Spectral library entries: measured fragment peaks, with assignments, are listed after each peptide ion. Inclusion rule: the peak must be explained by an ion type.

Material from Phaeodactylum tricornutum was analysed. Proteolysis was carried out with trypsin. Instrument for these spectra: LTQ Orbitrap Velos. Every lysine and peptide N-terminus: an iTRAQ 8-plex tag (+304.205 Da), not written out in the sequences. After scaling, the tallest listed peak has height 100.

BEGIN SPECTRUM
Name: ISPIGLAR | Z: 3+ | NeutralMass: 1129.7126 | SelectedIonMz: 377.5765
peak, mass, rel. int. %, assignment
1, 112.087, 2, immonium R-NH3
2, 143.117, 7, int IG-CO
3, 157.097, 10, int SP-CO
4, 158.091, 6, y1-NH3
5, 171.112, 5, int IG
6, 175.118, 22, y1
7, 183.149, 27, int PI-CO
8, 185.091, 6, int SP
9, 211.144, 5, int PI
10, 229.129, 13, y2-NH3
11, 242.148, 2, int GLA
12, 246.156, 8, y2
13, 268.163, 5, int PIG
14, 313.702, 12, y6++
15, 342.213, 2, y3-NH3
16, 359.238, 5, y3
17, 390.297, 5, a1
18, 399.234, 5, y4-NH3
19, 416.260, 100, y4
20, 418.292, 40, b1
21, 477.330, 4, a2
22, 487.313, 48, b2-H2O
23, 505.324, 30, b2
24, 529.345, 45, y5
25, 609.372, 3, y6-NH3
26, 626.397, 32, y6
27, 713.427, 8, y7
END SPECTRUM
Match confidence: 99%

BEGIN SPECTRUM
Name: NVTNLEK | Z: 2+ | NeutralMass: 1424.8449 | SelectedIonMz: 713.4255
peak, mass, rel. int. %, assignment
1, 305.210, 16, intact tag
2, 391.254, 9, a1
3, 419.252, 100, b1
4, 451.312, 24, y1
5, 490.325, 22, a2
6, 518.321, 30, b2
7, 562.353, 8, y2-H2O
8, 580.364, 11, y2
9, 601.350, 7, b3-H2O
10, 619.372, 9, b3
11, 693.445, 5, y3
12, 716.389, 6, b4-NH3
13, 733.407, 33, b4
14, 846.497, 9, b5
15, 975.537, 7, b6
END SPECTRUM
Match confidence: 98%

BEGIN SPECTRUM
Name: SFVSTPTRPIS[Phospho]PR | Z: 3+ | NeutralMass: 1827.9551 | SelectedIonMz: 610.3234
peak, mass, rel. int. %, assignment
1, 175.118, 17, y1
2, 272.171, 65, y2
3, 392.240, 8, b1
4, 539.313, 12, b2
5, 551.323, 10, y5-H3PO4
6, 577.664, 100, precursor-H3PO4+++
7, 590.827, 6, b8++
8, 638.378, 4, b3
9, 639.359, 3, b9++
10, 670.372, 8, y12-H3PO4++
11, 730.408, 31, b11-H3PO4++
12, 778.944, 4, b12-H3PO4++
13, 808.437, 4, b5-H2O
END SPECTRUM
Match confidence: 99%